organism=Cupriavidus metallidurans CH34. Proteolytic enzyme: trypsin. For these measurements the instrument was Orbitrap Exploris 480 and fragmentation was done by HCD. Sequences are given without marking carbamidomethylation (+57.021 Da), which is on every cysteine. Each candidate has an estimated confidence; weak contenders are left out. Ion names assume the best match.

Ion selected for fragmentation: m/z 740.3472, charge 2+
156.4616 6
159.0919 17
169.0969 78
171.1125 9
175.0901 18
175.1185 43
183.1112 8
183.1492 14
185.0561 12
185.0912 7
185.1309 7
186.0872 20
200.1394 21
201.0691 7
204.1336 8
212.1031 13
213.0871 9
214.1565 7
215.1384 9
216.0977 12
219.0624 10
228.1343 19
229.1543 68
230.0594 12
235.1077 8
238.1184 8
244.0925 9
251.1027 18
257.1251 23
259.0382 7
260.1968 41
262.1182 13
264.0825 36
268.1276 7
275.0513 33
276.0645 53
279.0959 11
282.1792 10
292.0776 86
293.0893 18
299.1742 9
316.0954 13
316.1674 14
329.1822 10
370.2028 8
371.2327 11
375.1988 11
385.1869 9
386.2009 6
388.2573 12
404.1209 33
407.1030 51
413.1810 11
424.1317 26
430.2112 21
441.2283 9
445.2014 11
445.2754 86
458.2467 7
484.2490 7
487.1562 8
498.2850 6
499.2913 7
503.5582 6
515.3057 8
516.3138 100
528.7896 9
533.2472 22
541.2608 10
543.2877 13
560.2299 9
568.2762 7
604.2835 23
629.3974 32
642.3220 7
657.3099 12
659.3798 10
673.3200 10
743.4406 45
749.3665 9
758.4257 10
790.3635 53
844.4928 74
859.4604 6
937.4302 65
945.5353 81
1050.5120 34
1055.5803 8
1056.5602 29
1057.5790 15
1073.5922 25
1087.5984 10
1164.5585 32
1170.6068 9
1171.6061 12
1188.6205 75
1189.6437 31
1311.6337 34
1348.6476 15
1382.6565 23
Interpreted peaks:
y2: 260.20
y3: 388.26
y4: 445.28
y5: 516.31
y6: 629.40
y7: 743.44
y8: 844.49
y9: 945.54
y10: 1073.59
y11: 1188.62
y12: 1348.65
b2: 292.08
b3: 407.10
y3-NH3: 371.23
y5-NH3: 499.29
y10-H2O: 1055.58
y10-NH3: 1056.56
y10-NH3 2+: 528.79
y11-H2O: 1170.61
y11-NH3: 1171.61
a2: 264.08
AGQ internal: 257.13
TNI internal: 329.18
CDQ internal: 404.12
QTTN internal: 445.20
Match: MCDQTTNIAGQLK - 99%
Molecular formula: C59H102N18O22S2 | Precursor error: -4.0 ppm | Matched intensity: 42% | Cleavages seen: 11 of 12 | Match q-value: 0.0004 | Termini: one end was not made by the enzyme | Order taken from the database: L12-K13